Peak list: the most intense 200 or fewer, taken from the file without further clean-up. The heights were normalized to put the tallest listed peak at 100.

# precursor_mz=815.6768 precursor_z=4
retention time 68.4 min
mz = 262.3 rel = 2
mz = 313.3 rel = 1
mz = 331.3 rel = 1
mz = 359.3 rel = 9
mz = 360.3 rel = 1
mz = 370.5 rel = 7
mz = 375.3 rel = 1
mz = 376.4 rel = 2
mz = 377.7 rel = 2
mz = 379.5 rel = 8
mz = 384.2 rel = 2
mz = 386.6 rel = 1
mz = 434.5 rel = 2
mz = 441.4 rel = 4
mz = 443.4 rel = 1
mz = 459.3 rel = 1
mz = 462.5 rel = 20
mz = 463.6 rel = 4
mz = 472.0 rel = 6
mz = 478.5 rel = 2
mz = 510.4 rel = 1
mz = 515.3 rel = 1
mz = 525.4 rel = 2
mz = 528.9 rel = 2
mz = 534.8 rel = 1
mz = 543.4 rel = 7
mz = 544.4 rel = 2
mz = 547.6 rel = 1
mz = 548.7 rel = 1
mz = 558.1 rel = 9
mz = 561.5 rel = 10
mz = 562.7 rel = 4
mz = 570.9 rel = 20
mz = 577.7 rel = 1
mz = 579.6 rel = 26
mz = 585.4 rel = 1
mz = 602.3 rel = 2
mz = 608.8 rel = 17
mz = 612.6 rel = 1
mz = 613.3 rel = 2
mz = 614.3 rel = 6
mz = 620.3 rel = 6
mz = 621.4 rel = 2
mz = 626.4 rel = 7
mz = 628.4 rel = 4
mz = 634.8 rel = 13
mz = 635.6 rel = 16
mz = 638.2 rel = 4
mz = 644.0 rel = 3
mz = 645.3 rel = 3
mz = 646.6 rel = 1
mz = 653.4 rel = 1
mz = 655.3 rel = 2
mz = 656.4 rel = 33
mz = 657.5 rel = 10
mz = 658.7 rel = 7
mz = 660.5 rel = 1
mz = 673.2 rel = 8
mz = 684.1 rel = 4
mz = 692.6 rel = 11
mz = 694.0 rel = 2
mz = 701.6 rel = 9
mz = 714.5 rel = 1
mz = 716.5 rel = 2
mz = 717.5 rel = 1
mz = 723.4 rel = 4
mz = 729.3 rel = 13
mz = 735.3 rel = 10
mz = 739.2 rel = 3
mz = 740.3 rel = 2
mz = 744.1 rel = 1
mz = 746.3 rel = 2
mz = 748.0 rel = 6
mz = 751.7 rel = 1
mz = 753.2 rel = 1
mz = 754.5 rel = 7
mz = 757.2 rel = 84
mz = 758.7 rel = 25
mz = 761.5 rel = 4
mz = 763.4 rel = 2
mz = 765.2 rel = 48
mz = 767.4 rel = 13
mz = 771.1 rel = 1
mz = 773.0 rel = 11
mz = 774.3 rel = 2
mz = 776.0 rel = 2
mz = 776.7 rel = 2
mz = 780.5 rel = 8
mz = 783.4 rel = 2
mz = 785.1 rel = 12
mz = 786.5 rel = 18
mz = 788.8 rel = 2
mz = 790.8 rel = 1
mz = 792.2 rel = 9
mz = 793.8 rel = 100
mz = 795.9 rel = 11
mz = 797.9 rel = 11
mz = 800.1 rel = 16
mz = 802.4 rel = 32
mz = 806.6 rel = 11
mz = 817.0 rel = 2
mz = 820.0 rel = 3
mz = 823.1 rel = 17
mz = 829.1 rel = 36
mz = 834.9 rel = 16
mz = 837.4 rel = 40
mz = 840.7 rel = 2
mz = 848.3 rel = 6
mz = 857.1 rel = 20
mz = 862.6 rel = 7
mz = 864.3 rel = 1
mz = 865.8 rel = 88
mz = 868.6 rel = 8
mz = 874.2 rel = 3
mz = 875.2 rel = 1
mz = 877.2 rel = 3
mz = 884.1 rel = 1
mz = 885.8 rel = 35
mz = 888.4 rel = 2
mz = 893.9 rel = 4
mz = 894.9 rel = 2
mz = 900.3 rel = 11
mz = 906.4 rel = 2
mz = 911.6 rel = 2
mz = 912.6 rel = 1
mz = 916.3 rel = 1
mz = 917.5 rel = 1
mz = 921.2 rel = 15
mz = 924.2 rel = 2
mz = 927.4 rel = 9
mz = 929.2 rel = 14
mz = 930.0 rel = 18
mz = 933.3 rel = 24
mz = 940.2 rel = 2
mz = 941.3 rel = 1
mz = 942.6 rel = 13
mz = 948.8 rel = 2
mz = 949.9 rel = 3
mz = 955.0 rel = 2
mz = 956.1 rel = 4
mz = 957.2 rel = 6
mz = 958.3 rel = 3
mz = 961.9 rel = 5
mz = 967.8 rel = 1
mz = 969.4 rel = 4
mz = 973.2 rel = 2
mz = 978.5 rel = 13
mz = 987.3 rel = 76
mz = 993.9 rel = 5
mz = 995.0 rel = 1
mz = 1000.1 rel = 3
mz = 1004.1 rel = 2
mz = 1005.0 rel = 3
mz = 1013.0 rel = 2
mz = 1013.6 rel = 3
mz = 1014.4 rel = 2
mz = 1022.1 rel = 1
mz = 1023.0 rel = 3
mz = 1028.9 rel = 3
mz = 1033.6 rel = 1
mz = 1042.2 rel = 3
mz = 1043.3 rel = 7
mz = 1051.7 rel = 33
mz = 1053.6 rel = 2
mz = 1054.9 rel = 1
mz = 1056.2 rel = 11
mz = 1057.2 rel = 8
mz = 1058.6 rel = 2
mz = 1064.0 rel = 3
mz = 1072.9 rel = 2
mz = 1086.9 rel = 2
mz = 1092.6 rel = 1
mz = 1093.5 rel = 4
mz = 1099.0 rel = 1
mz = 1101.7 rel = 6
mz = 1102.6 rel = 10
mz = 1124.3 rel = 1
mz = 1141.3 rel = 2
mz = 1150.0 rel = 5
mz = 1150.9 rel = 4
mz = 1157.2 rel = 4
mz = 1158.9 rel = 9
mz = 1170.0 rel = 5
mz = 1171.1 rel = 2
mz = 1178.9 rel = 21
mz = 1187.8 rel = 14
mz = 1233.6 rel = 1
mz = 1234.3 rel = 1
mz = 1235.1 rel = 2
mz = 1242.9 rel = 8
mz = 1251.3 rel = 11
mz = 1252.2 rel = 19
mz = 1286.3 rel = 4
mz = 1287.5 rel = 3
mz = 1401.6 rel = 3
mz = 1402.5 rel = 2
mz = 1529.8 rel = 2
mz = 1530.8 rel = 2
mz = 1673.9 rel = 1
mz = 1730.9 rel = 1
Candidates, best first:
* [+229.1629]-EPSITQGN[+0.9840]TEDQGSGPSETK[+229.1629]PVVSISR	0.35
* [+229.1629]-EPSITQGNTEDQGSGPSETK[+229.1629]PVVSISR as its M+1 isotope	0.25
* [+229.1629]-EPSITQGNTEDQ[+0.9840]GSGPSETK[+229.1629]PVVSISR	0.20
Precursor neutral mass: 3258.678 Da
Ion assignments (first sequence): y4 at 462.5, y5 at 561.5, y8²⁺ at 558.1, y12²⁺ at 765.2, y13²⁺ at 793.8, y14²⁺ at 837.4, y15²⁺ at 865.8, y17²⁺ at 987.3, y18²⁺ at 1051.7, y18³⁺ at 701.6, y19²⁺ at 1102.6, y19³⁺ at 735.3, b1 at 359.3, b4 at 656.4, b7 at 942.6, b18²⁺ at 1023.0, b14-H2O²⁺ at 829.1, y7 or b5 at 757.2, y22²⁺ or b20²⁺ at 1252.2, b1 iso1 at 360.3, y4 iso1 at 463.6, b4 iso1 at 657.5

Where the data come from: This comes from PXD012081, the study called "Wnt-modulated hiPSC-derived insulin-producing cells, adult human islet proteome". The sample was prepared from Homo sapiens. The sample: run type: fraction series; material: hiPSC-derived pancreatic endocrine cells and adult pancreatic islets (mixed in TMT pool); extract: basic pH reversed-phase peptide fraction. enzyme=trypsin. Fragmentation by CID; spectra measured on Orbitrap Fusion. Fragments were measured at unit resolution, so match them within 0.5 m/z.